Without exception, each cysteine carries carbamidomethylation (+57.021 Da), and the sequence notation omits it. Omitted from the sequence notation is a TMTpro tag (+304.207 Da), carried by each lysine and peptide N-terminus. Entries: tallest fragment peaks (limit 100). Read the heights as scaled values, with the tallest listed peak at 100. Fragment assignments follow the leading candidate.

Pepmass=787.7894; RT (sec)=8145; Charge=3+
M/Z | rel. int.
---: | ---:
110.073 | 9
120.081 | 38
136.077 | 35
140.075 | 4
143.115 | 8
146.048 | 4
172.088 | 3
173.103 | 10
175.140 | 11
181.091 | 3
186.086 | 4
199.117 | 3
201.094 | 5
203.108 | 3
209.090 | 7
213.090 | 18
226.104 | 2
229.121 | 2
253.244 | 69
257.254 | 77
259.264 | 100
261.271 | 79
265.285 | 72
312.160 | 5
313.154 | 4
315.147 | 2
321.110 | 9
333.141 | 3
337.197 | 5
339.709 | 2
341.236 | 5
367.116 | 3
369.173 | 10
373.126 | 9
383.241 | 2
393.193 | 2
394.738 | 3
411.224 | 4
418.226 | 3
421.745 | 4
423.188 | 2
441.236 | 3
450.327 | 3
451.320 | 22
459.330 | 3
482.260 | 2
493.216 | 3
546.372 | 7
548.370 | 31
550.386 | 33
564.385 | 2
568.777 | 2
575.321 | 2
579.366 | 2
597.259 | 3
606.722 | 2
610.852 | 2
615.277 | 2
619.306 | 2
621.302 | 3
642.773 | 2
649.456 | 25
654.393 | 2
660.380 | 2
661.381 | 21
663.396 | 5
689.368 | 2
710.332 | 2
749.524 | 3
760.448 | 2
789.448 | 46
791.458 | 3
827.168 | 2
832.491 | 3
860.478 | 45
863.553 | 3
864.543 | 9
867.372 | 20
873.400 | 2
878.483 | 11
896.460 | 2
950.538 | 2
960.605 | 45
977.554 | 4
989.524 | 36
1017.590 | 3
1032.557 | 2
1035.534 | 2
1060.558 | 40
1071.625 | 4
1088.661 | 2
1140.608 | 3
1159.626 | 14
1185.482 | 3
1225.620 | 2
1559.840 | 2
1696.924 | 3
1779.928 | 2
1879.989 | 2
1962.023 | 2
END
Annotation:
b_4	789.448
y_6	960.605
b_5	860.478
b_7	1060.558
b_6	989.524
y_2	550.386
y_3	649.456
y_1	451.320
b_3	661.381
b_8	1159.626
internal PDVV	411.224
y_5	863.553
a_7	1032.557
Proposed peptides: {"QLDQAEAVLEPDVVVK": "99%"}
PTMs: only the fixed ones; Molecular formula: C93[13C]14H179N21[15N]4O33; Precursor mass error: +0.7 ppm; Bonds covered: 11 of 15; Precursor neutral mass: 2360.346 Da; Residues the ladder does not order: Q1-D3, L9-E10, D12-V13

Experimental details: The origin of the sample is Cricetulus griseus. Sample details: run type: fraction series; strain: CHO-K1 GS; material: cells; extract: tryptic peptides, high pH reversed-phase fraction; fraction: fraction 2. For digestion, trypsin was used. Analysis was carried out on timsTOF Pro.